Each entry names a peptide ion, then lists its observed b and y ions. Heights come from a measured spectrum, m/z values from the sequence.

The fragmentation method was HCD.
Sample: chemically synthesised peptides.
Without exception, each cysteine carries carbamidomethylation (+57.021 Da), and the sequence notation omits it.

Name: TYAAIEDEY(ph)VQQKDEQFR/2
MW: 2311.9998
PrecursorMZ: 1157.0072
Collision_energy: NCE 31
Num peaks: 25
175.119 25 y1
265.118 46 b2
322.187 18 y2
336.155 100 b3
407.193 91 b4
450.246 20 y3
520.277 20 b5
579.289 55 y4
649.319 10 b6
694.315 59 y5
764.346 6 b7
775.338 15 y11++
822.410 44 y6
832.851 22 y12++
897.373 31 y13++
950.469 48 y7
953.915 66 y14++
989.433 45 y15++
1024.952 61 y16++
1078.528 64 y8
1177.596 48 y9
1420.626 23 y10
1549.668 11 y11
1664.695 27 y12
1793.738 20 y13

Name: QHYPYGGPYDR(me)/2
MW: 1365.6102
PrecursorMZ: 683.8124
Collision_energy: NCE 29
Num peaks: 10
189.135 10 y1
266.125 24 b2
429.188 30 b3
469.722 6 y8++
551.254 5 y9++
621.299 2 y5
678.321 11 y6
841.384 7 y7
938.437 100 y8
1101.500 38 y9

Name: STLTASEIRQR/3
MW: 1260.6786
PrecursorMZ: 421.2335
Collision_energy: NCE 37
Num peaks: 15
175.119 25 y1
189.087 23 b2
286.685 33 y4++
303.178 11 y2
351.206 3 y5++
394.722 13 y6++
430.241 36 y7++
480.765 100 y8++
537.307 54 y9++
572.363 3 y4
587.831 4 y10++
701.405 2 y5
788.437 8 y6
859.474 5 y7
960.522 4 y8

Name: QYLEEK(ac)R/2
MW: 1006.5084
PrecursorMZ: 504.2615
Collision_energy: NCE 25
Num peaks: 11
175.119 10 y1
292.129 17 b2
302.158 3 y4++
345.224 25 y2
358.701 35 y5++
405.213 6 b3
440.232 2 y6++
474.267 64 y3
603.310 100 y4
716.394 73 y5
879.457 10 y6

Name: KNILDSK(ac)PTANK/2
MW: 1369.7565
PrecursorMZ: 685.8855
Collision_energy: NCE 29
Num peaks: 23
147.113 14 y1
243.145 20 b2
261.156 31 y2
332.193 14 y3
356.229 31 b3
421.243 1 b7++
433.241 6 y4
469.313 23 b4
520.293 1 b9++
530.293 100 y5
584.340 29 b5
671.372 7 b6
700.399 13 y6
787.431 49 y7
841.478 43 b7
902.458 72 y8
938.531 1 b8
1015.542 78 y9
1039.578 7 b9
1110.615 21 b10
1128.626 42 y10
1224.658 12 b11
1242.669 51 y11

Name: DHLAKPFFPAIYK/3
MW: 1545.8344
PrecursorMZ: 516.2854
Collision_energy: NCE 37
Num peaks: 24
147.113 23 y1
253.093 100 b2
296.179 10 y5++
310.176 35 y2
331.685 4 b6++
366.177 43 b3
405.219 3 b7++
423.260 10 y3
437.214 19 b4
478.753 5 b8++
491.773 6 y8++
494.297 8 y4
527.279 3 b9++
555.821 2 y9++
562.798 6 b10++
565.309 4 b5
591.350 35 y5
662.362 1 b6
738.419 9 y6
809.430 2 b7
885.487 4 y7
956.499 3 b8
982.540 9 y8
1124.589 2 b10